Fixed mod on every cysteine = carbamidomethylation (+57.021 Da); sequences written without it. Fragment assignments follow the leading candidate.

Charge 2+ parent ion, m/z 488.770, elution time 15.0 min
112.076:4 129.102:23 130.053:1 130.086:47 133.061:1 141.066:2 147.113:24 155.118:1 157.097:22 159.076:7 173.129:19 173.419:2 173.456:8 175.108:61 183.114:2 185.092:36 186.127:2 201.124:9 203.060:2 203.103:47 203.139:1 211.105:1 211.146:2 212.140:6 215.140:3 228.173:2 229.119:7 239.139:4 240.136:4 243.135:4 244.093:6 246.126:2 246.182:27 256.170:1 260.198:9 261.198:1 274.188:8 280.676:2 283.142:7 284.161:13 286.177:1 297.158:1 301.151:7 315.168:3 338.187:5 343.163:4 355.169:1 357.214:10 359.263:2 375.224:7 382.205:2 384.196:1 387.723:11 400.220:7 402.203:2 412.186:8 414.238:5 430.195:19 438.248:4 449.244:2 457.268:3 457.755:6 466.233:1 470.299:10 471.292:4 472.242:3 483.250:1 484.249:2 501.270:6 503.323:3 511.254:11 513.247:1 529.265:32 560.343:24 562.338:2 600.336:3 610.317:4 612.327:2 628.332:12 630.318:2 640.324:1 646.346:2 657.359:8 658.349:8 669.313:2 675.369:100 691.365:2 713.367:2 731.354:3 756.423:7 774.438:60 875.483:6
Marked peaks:
129.102,y1-18
130.086,y1-17
147.113,y1
173.129,internal TV-28
175.108,a2
183.114,internal TV-18
185.092,b2-18
201.124,internal TV
203.103,b2
228.173,y2-18
229.119,internal EV
246.182,y2
280.676,y5^2
284.161,b3-18
297.158,internal GKE-18
301.151,internal N[Deamidated]GK
315.168,internal GKE
338.187,y6^2
357.214,y3-18
375.224,y3
387.723,y7^2
400.220,internal VN[Deamidated]GK
414.238,internal GKEV
430.195,internal N[Deamidated]GKE
438.248,y8^2
503.323,y4
560.343,y5
657.359,y6-18
658.349,y6-17
675.369,y6
731.354,b7
756.423,y7-18
774.438,y7
875.483,y8
What it could be: {"TTVN[Deamidated]GKEVK": 0.99}
Mods: deamidation on N4
Calculated monoisotopic mass: 975.5237 Da
Intensity explained: 71%
Bonds covered: 8 of 8
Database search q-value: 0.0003
Protein: YARHG domain-containing protein (HMPREF0397_1238, D5RDF3)
Protein's organism: Fusobacterium nucleatum
Residues whose order the peaks leave open: none

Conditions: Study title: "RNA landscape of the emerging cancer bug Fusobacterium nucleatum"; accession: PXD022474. Taxon: Fusobacterium nucleatum subsp. nucleatum ATCC 23726. Sample details: strain: ATCC 23726. Proteins were proteolysed with trypsin. Data were collected with HCD fragmentation on Orbitrap Fusion.